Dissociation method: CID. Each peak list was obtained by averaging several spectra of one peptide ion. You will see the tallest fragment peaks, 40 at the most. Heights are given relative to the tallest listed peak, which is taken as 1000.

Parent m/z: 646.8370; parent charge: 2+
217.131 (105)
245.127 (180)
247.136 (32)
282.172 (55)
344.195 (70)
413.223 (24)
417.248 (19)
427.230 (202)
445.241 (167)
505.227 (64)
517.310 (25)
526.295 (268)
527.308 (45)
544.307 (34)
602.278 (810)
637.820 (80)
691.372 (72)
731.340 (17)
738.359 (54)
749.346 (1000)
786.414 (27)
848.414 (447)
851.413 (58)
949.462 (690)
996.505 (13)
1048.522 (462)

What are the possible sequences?
MIVTVFPSGGER 99%

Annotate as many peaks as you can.
- 505.227: y5
- 602.278: y6
- 749.346: y7
- 848.414: y8
- 949.462: y9
- 1048.522: y10
- 245.127: b2
- 344.195: b3
- 445.241: b4
- 544.307: b5
- 691.372: b6
- 731.340: y7-H2O
- 427.230: b4-H2O
- 526.295: b5-H2O
- 217.131: a2
- 417.248: a4
- 637.820: precursor-H2O^2
- 247.136: int(VF)

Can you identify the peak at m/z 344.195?
m/z 344.195: b3, the first 3 residues (MIV), charge 1+.

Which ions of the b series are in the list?
b2, b3, b4, b5 and b6.

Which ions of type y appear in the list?
y5, y6, y7, y8, y9 and y10.